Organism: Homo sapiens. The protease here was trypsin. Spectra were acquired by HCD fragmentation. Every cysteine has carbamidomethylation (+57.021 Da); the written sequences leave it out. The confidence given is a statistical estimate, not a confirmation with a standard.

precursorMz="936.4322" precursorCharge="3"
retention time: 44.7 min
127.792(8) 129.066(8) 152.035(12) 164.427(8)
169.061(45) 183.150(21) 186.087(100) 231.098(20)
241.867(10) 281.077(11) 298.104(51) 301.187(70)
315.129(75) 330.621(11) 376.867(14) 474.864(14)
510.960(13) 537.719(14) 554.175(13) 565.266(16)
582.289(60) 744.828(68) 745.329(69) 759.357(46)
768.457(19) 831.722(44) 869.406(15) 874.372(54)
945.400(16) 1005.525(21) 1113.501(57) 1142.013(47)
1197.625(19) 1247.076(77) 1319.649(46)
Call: GQEPLGPGALHFDLRDDDDAEEEGPK, highly likely
Calculated mass: 2806.2682 Da
Mass error: +2.3 ppm
Cleavages seen: 8 of 25
Protein: Ribosome quality control complex subunit TCF25 (TCF25, Q9BQ70)
Protein's organism: Homo sapiens
Identified fragments: 186.087 [b2]; 1247.076 [y23++]; 315.129 [b3]; 301.187 [y3]; 745.329 [y13++ 13C]; 744.828 [y13++]; 582.289 [b6]; 1113.501 [y20++]; 874.372 [y8]; 298.104 [b3-NH3]; 1142.013 [y21++]; 759.357 [y7]; 1319.649 [b13]; 169.061 [b2-NH3]; 831.722 [y23+++]; 565.266 [b6-NH3]; 129.066 [int. GA]